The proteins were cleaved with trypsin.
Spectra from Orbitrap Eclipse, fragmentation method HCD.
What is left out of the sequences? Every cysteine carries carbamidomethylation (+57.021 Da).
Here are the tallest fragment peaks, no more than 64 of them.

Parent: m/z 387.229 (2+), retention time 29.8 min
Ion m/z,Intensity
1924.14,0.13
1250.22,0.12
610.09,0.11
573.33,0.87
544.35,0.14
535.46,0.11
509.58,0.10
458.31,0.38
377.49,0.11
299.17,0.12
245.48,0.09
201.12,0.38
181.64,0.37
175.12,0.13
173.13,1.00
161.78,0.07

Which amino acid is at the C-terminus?
Arginine, R.

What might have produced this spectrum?
SLDGLIR
Estimated confidence: strong, 90%
Competing matches: none

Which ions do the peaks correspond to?
a2 173.13 | y5 573.33 | b2 201.12 | y4 458.31 | y1 175.12

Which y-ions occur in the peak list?
y1, y4 and y5.

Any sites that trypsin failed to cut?
No missed sites.

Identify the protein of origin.
Rhomboid-type serine protease 2 (RBD2, Q12270), residues 212 to 218.